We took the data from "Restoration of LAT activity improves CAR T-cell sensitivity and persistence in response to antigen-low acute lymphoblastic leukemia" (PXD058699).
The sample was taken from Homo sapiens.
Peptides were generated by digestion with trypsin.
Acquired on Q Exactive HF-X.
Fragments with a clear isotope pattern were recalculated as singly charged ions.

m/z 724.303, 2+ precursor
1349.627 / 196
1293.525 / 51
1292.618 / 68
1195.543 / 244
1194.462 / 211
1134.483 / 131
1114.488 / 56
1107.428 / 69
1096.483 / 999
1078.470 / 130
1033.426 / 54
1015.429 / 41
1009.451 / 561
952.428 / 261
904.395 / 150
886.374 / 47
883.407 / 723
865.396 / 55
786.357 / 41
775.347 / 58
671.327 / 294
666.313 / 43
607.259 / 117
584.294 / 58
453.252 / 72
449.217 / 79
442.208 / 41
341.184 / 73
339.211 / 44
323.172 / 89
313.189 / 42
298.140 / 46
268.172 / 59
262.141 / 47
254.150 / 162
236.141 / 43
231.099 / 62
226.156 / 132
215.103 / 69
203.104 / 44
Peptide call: GPVSGS[+79.9663]PDSMNASR[+6.0201]
Conf.: 99%
Elemental formula: C47[13C]6H89N18O25PS; Bonds covered: 10 of 13; Source protein: Inhibitor of nuclear factor kappa-B kinase subunit beta (IKBKB, O14920); Position in protein: 667-680; Protein's organism: Homo sapiens
Annotated peaks: 226.16 a3, 236.14 b3-18, 254.15 b3, 268.17 y2, 313.19 a4, 323.17 b4-18, 339.21 y3, 341.18 b4, 442.21 y8^2, 453.25 y4, 584.29 y5, 671.33 y6, 786.36 y7, 865.40 y8-18, 883.41 y8, 952.43 y9-98, 1009.45 y10-98, 1096.48 y11-98, 1107.43 y10, 1194.46 y11, 1195.54 y12-98, 1293.53 y12